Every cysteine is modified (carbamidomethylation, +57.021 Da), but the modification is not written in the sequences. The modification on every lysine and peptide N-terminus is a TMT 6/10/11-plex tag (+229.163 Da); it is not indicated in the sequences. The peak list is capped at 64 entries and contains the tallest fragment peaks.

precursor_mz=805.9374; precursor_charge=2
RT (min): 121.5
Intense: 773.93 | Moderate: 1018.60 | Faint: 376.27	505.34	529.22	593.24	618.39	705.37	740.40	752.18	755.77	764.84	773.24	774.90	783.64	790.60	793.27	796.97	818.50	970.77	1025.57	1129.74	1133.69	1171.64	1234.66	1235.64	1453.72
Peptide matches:
* M(+15.99)TDAELSIEK | 0.90
Modified residues: oxidation on M1 | Formula: C63[13C]8H121N13[15N]2O24S | Theoretical neutral mass: 1609.8639 Da | Error: -2.2 ppm | Explained intensity: 13% | Bond coverage: 5 of 9 | Organism: Rattus norvegicus | Observed mass: 1609.860 Da | Stretches of unproven order: T2-D3, A4-S7
Ions assigned:
mz,ion
376.27,y1
505.34,y2
593.24,b3
618.39,y3
796.97,precursor-H2O^2+
1018.60,y7
1234.66,y9

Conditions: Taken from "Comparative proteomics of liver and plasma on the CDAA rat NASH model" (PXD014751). The sample was taken from Rattus norvegicus. Sample details: strain: Han Wistar (RjHan:WI); time: 12 weeks on diet; diet: CDAA and CSAA animals mixed in one TMT plex. The proteins underwent trypsin digestion. These are CID spectra acquired on Orbitrap Fusion Lumos. Low-resolution MS/MS; allow 0.5 m/z on fragment masses.